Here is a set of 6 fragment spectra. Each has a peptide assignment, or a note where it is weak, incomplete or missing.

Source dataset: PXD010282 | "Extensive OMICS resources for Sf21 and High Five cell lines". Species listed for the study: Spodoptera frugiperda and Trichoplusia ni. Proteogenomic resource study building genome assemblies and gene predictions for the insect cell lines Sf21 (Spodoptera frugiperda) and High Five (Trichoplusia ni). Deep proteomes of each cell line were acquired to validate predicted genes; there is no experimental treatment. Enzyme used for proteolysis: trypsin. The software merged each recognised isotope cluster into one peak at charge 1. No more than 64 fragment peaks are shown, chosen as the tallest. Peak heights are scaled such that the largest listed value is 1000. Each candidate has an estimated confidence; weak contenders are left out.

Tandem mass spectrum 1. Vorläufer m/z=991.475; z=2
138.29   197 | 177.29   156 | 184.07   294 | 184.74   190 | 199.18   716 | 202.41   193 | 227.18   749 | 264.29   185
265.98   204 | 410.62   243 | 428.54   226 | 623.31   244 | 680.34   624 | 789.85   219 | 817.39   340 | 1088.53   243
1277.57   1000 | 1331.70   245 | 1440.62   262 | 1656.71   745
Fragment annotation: y7 = 623.31; y8 = 680.34; y9 = 817.39; y14 = 1277.57; y15 = 1440.62; y17 = 1656.71; b2 = 227.18; a2 = 199.18
Best candidate: IIVDTYGGW[Dioxidation]GAHGGGAFSGK - 0.35

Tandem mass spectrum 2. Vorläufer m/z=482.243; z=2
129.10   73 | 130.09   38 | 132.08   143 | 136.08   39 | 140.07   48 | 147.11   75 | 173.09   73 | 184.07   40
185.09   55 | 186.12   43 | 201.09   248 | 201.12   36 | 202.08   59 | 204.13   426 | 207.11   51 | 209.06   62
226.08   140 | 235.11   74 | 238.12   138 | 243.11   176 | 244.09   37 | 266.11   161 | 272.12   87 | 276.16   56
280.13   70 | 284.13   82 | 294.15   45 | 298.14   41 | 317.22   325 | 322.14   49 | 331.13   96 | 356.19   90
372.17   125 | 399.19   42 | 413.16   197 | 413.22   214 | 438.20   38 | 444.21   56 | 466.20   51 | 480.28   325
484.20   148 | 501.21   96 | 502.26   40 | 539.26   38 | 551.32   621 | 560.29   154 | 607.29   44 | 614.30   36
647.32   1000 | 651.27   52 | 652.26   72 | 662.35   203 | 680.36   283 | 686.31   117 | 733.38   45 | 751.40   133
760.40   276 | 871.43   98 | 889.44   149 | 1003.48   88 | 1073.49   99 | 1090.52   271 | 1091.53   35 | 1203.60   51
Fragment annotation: y1 = 147.11; y2 = 204.13; y3 = 317.22; y4 = 480.28; y5 = 551.32; y6 = 680.36; y7 = 751.40; b3 = 284.13; b4 = 413.16; b5 = 484.20; y1-H2O = 129.10; y1-NH3 = 130.09; y2-H2O = 186.12; y6-H2O = 662.35; y7-H2O = 733.38; b3-H2O = 266.11; b5-H2O = 466.20; a2 = 185.09; AEA internal = 272.12; imm(Y) = 136.08
Best candidate: ET[Dehydrated]AEAYLGK - 0.60 / E[Dehydrated]TAEAYLGK - 0.30
The doubt is over which residue is modified.

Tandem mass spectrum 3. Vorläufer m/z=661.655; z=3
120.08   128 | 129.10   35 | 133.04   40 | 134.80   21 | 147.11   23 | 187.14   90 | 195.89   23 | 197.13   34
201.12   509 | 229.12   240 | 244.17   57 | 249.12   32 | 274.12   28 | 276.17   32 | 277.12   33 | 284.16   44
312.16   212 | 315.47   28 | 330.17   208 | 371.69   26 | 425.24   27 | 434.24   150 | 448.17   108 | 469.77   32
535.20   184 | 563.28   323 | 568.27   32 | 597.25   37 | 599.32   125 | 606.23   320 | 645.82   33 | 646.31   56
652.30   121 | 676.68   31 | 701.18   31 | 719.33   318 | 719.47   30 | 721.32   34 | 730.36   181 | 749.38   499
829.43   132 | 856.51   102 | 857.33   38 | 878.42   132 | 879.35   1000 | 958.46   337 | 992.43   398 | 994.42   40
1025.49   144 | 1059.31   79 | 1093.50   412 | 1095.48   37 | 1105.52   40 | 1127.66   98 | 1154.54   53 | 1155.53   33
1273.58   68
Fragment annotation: y2 = 276.17; y4 = 434.24; y5 = 563.28; y7 = 749.38; y8 = 878.42; y9 = 1025.49; y10 = 1154.54; b6 = 599.32; b7 = 730.36; b8 = 829.43; b9 = 958.46; b10 = 1105.52; y13-H2O++ = 719.33; b12-H2O++ = 652.30; imm(F) = 120.08
Best candidate: KN[Deamidated]GVQAMVEFESVESATR - 0.95

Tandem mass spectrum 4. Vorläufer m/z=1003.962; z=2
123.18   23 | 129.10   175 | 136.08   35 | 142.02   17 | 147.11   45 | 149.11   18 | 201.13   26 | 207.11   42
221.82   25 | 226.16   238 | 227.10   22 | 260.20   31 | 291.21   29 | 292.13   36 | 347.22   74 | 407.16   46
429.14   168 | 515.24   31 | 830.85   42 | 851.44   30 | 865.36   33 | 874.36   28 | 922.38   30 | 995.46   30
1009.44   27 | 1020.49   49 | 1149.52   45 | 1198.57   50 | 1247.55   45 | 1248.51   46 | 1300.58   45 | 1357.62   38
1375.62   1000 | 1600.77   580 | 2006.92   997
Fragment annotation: y1 = 147.11; y2 = 260.20; y3 = 347.22; y7 = 851.44; y9 = 1149.52; y11 = 1375.62; y13 = 1600.77; b3 = 292.13; b4 = 407.16; b9 = 1009.44; b14++ = 830.85; b15++ = 874.36; y1-H2O = 129.10; y11-H2O = 1357.62; b15-H2O++ = 865.36; a2 = 207.11; parent-NH3++ = 995.46; parent = 2006.92; SL internal = 201.13; PK internal = 226.16; PE internal = 227.10; imm(Y) = 136.08
Best candidate: YAGDPKPEEFPMFESLK plus a sodium ion in place of a proton (+21.982 Da), site not determined - 0.90

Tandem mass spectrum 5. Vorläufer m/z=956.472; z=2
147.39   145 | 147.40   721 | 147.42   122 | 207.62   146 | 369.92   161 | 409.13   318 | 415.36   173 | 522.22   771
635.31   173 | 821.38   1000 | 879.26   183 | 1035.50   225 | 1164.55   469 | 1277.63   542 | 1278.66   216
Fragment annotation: y7 = 821.38; y9 = 1035.50; y10 = 1164.55; y11 = 1277.63; b3 = 409.13; b4 = 522.22; b5 = 635.31
Best candidate: [Carbamyl]-DSYLILETLPAEYDAR - 0.35

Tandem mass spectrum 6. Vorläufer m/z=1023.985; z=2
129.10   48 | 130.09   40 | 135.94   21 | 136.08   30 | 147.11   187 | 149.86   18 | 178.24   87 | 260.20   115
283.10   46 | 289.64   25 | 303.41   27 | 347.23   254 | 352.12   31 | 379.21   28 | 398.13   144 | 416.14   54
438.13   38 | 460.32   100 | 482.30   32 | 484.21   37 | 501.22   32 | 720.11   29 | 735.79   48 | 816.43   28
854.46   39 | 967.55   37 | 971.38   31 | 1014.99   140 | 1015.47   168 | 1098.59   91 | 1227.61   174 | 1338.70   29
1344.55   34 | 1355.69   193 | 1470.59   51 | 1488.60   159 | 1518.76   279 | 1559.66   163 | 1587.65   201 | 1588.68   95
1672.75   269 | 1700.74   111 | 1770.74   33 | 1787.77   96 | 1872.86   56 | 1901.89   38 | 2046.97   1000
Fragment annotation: y1 = 147.11; y2 = 260.20; y3 = 347.23; y4 = 460.32; y8 = 854.46; y9 = 967.55; y10 = 1098.59; y11 = 1227.61; y12 = 1355.69; y13 = 1518.76; y14++ = 816.43; b4 = 416.14; b11 = 1344.55; b13 = 1488.60; b14 = 1587.65; b15 = 1700.74; b16 = 1787.77; y1-H2O = 129.10; y1-NH3 = 130.09; b3-H2O = 283.10; b4-H2O = 398.13; b13-H2O = 1470.59; b16-NH3 = 1770.74; a14 = 1559.66; a15 = 1672.75; parent-H2O++ = 1014.99; parent-NH3++ = 1015.47; parent = 2046.97; imm(Y) = 136.08
Best candidate: EGNDLYQEMIESGVISLK with a sodium ion in place of a proton (+21.982 Da); the site is not settled - 0.90